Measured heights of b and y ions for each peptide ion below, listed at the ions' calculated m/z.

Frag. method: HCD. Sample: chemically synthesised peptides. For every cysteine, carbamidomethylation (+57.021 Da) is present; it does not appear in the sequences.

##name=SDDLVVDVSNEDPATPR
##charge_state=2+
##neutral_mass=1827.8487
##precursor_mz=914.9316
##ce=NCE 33
{1398.6859, 13} y13
{1299.6176, 63} y12
{1200.5491, 50} y11
{1085.5222, 10} y10
{986.4537, 49} y9
{899.4218, 9} y8
{541.3093, 100} y5
{530.2457, 23} b5
{431.1772, 38} b4
{318.0932, 75} b3
{272.1717, 32} y2
{203.0663, 9} b2
{175.1190, 32} y1
$$$$

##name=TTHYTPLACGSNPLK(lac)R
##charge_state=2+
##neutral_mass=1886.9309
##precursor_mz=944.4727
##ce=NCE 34
{1303.5736, 17} b12
{885.4465, 7} b8
{843.4683, 16} y7
{786.4468, 7} y6
{699.4148, 5} y5
{604.2725, 39} b5
{585.3719, 18} y4
{503.2249, 45} b4
{375.2350, 6} y2
{340.1616, 100} b3
{203.1026, 2} b2
{175.1190, 49} y1
$$$$

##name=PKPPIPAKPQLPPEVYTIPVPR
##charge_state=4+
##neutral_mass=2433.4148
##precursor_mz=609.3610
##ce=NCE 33
{1380.7886, 1} y12
{1267.7045, 2} y11
{1170.6517, 1} y10
{1167.7249, 4} b11
{1073.5990, 1} y9
{1054.6407, 1} b10
{984.0718, 1} b18²⁺
{944.5564, 2} y8
{927.5298, 3} b17²⁺
{877.0060, 5} b16²⁺
{845.4880, 6} y7
{803.4536, 1} y14²⁺
{795.4743, 18} b15²⁺
{745.9401, 12} b14²⁺
{701.4344, 1} b7
{682.4246, 14} y6
{681.4188, 1} b13²⁺
{634.3559, 5} y11²⁺
{632.8925, 1} b12²⁺
{584.3661, 2} b11²⁺
{581.3770, 9} y5
{533.3446, 3} b5
{530.6520, 1} b15³⁺
{497.6292, 1} b14³⁺
{468.2929, 100} y4
{454.6150, 1} b13³⁺
{422.2640, 1} b12³⁺
{420.2605, 1} b4
{371.2401, 2} y3
{323.2078, 1} b3
{291.1921, 1} y5²⁺
{272.1717, 11} y2
{234.6501, 10} y4²⁺
{226.1550, 10} b2
{175.1190, 3} y1
$$$$

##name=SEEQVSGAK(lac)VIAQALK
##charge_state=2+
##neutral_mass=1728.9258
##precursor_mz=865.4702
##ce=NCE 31
{1513.8584, 1} y14
{1470.7434, 2} b14
{1399.7063, 1} b13
{1384.8158, 5} y13
{1271.6478, 2} b12
{1256.7572, 20} y12
{1200.6107, 2} b11
{1157.6888, 100} y11
{1087.5266, 4} b10
{1070.6569, 32} y10
{1013.6354, 4} y9
{988.4582, 1} b9
{942.5983, 21} y8
{792.4174, 5} b15²⁺
{788.3421, 7} b8
{742.4822, 15} y7
{700.3568, 1} b13²⁺
{660.2835, 8} b6
{643.4138, 30} y6
{579.3481, 2} y11²⁺
{573.2515, 23} b5
{530.3297, 27} y5
{474.1831, 35} b4
{459.2926, 19} y4
{346.1245, 28} b3
{331.2340, 12} y3
{260.1969, 16} y2
{217.0819, 48} b2
{147.1128, 25} y1
$$$$

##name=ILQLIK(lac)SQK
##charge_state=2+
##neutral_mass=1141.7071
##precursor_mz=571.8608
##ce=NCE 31
{1029.6302, 16} y8
{916.5462, 33} y7
{788.4876, 50} y6
{675.4036, 43} y5
{562.3195, 36} y4
{468.3181, 7} b4
{394.7475, 3} y6²⁺
{362.2034, 35} y3
{355.2340, 48} b3
{281.6634, 2} y4²⁺
{275.1714, 9} y2
{227.1754, 36} b2
{147.1128, 100} y1
$$$$

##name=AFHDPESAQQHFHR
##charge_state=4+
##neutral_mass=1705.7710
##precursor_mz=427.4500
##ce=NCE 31
{1139.5341, 1} y9
{1010.4915, 3} y8
{923.4595, 2} y7
{855.3632, 3} b8
{852.4224, 6} y6
{818.3742, 3} y13²⁺
{784.3260, 3} b7
{724.3638, 25} y5
{698.3074, 3} b12²⁺
{697.2940, 8} b6
{676.3105, 12} y11²⁺
{618.7971, 30} y10²⁺
{596.3052, 48} y4
{570.2707, 18} y9²⁺
{568.2514, 20} b5
{545.9186, 10} y13³⁺
{505.7494, 100} y8²⁺
{496.8958, 7} y12³⁺
{471.1987, 91} b4
{462.2334, 50} y7²⁺
{459.2463, 56} y3
{426.7148, 22} y6²⁺
{412.8671, 16} y10³⁺
{392.6667, 4} b7²⁺
{362.6855, 6} y5²⁺
{356.1717, 27} b3
{349.1506, 10} b6²⁺
{337.5020, 7} y8³⁺
{312.1779, 54} y2
{308.4913, 3} y7³⁺
{298.6562, 12} y4²⁺
{284.6294, 1} b5²⁺
{236.1030, 30} b4²⁺
{230.1268, 4} y3²⁺
{219.1128, 8} b2
{175.1190, 70} y1
$$$$

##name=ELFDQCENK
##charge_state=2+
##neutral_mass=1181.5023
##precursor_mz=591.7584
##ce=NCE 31
{940.3829, 54} y7
{922.3611, 2} b7
{793.3185, 92} b6
{793.3145, 92} y6
{678.2875, 50} y5
{550.2290, 31} y4
{470.6951, 35} y7²⁺
{397.1609, 5} y6²⁺
{390.2024, 23} b3
{390.1983, 23} y3
{261.1557, 67} y2
{243.1339, 58} b2
{147.1128, 100} y1
$$$$

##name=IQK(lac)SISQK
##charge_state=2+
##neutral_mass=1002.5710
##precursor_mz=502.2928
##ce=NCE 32
{890.4942, 28} y7
{762.4356, 100} y6
{642.3821, 1} b5
{562.3195, 43} y5
{529.2980, 5} b4
{475.2875, 10} y4
{445.7507, 25} y7²⁺
{442.2660, 11} b3
{381.7214, 5} y6²⁺
{362.2034, 39} y3
{275.1714, 24} y2
{242.1499, 36} b2
{147.1128, 49} y1
$$$$

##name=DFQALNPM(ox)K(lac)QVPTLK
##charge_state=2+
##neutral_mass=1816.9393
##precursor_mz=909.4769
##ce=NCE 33
{1558.7570, 17} b13
{1129.6285, 32} y9
{786.3781, 15} b7
{575.2824, 21} b5
{565.3179, 36} y9²⁺
{462.1983, 74} b4
{458.2973, 100} y4
{391.1612, 80} b3
{263.1026, 27} b2
{260.1969, 13} y2
{147.1128, 51} y1
$$$$

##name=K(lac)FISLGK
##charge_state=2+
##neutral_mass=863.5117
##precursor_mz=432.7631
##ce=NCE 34
{664.4028, 92} y6
{548.3079, 25} b4
{517.3344, 100} y5
{461.2758, 13} b3
{348.1918, 35} b2
{317.2183, 68} y3
{204.1343, 4} y2
{147.1128, 91} y1
$$$$